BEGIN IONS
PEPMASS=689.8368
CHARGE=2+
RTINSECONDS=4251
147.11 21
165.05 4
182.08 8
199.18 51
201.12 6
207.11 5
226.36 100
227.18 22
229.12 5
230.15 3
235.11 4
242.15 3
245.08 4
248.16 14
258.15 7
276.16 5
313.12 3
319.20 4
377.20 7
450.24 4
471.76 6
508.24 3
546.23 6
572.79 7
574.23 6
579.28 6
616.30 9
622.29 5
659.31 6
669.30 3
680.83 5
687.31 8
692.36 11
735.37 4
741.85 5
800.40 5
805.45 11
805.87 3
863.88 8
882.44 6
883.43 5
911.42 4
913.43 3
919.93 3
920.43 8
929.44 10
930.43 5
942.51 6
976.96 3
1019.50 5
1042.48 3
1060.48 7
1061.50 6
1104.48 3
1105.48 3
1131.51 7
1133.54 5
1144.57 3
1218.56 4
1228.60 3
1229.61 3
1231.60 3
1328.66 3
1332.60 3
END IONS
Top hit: FSSDHLIEMATK
Match probability: 99%
Calculated monoisotopic mass: 1377.6599 Da | Share of listed intensity explained: 36% | Bond coverage: 10 of 11 | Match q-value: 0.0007 | Protein: Unconventional myosin-Ib (MYO1B, O43795) | Residues: 1065-1076 | Observed mass: 1377.659 Da | Termini: one end was not made by the enzyme | Order not shown by the fragments: S3-D4
Fragment assignments: y1 147.11, y2 248.16, y3 319.20, y4 450.24, y5 579.28, y6 692.36, y7 805.45, y8 942.51, y8(2+) 471.76, y10 1144.57, y10(2+) 572.79, y11 1231.60, y11(2+) 616.30, b2 235.11, b5 574.23, b6 687.31, b7 800.40, b8 929.44, b9 1060.48, b10 1131.51, y2-18 230.15, b6-18 669.30, b8-18 911.42, a2 207.11, a5 546.23, a6 659.31, p-18(2+) 680.83

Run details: Species sampled: Homo sapiens. Sample details: strain: MCF7; material: cells; extract: pan-14-3-3 immunoprecipitation. The enzyme used for digestion was trypsin. How were the spectra acquired? On Orbitrap Exploris 480, using HCD.